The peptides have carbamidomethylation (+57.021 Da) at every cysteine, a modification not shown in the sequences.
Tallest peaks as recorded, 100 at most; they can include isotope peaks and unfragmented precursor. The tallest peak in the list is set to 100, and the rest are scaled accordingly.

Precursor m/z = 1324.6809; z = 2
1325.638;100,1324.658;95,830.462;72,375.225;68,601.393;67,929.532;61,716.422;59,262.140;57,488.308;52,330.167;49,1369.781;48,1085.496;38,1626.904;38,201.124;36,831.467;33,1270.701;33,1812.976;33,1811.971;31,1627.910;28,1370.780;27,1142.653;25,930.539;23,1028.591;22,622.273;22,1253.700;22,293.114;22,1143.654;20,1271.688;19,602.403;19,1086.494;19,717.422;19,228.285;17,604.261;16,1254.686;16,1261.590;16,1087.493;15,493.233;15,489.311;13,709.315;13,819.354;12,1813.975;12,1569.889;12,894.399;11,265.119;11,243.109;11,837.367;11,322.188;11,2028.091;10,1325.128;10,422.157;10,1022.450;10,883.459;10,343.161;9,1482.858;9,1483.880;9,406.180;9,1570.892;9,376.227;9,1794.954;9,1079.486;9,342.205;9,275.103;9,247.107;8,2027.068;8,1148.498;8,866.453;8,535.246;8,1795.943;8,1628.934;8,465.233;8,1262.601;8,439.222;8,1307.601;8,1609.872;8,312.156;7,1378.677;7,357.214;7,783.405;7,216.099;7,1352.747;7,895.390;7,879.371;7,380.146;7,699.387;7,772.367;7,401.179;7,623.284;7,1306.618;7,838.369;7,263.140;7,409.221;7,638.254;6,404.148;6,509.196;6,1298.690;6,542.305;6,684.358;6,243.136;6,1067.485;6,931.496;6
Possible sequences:
1) SLEYESQGQGSIVQNVVNN(deam)LIIDK: 0.99
Modified residues: deamidation on N19
Molecular formula: C114H186N30O42
Theoretical neutral mass: 2647.3341 Da
Matched intensity: 69%
Bonds covered: 21 of 23
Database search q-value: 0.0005
Peaks accounted for: b2 201.124 | int SQ 216.099 | int QN 243.109 | int LE 243.136 | y2 262.140 | int EY-CO 265.119 | int EY-H2O 275.103 | int EY 293.114 | b3-H2O 312.156 | b3 330.167 | int N(deam)LI 342.205 | int NN(deam)L 343.161 | y3-H2O 357.214 | y3 375.225 | y3 isotope 376.227 | int YES 380.146 | int SQGQ 401.179 | int EYE-H2O 404.148 | int EYE 422.157 | a4 465.233 | y4 488.308 | y4 isotope 489.311 | b4 493.233 | y5 601.393 | b5-H2O 604.261 | b5 622.273 | y6-NH3 699.387 | b6 709.315 | y6 716.422 | y6 isotope 717.422 | b7-H2O 819.354 | y7 830.462 | y7 isotope 831.467 | b7 837.367 | b7 isotope 838.369 | b8 894.399 | y8 929.532 | y8 isotope 930.539 | b9 1022.450 | y9 1028.591 | y10 1142.653 | y10 isotope 1143.654 | b11-H2O 1148.498 | b12-H2O 1261.590 | b12-H2O isotope 1262.601 | y11 1270.701 | y12-NH3 1352.747 | y12 1369.781 | y12 isotope 1370.780 | y13 1482.858 | y14 1569.889 | y14 isotope 1570.892 | y15-NH3 1609.872 | y15 1626.904 | y15 isotope 1627.910 | y17-NH3 1794.954 | y17-NH3 isotope 1795.943 | y17 1811.971 | y17 isotope 1812.976 | y17 2nd isotope 1813.975 | y19 2027.068

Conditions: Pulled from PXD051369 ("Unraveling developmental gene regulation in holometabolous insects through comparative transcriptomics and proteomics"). Organism(s): Bombyx mori. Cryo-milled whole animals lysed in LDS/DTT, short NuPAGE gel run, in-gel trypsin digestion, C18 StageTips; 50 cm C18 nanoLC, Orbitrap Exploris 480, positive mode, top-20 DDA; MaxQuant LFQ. The protease here was trypsin. Instrument: Orbitrap Exploris 480, HCD.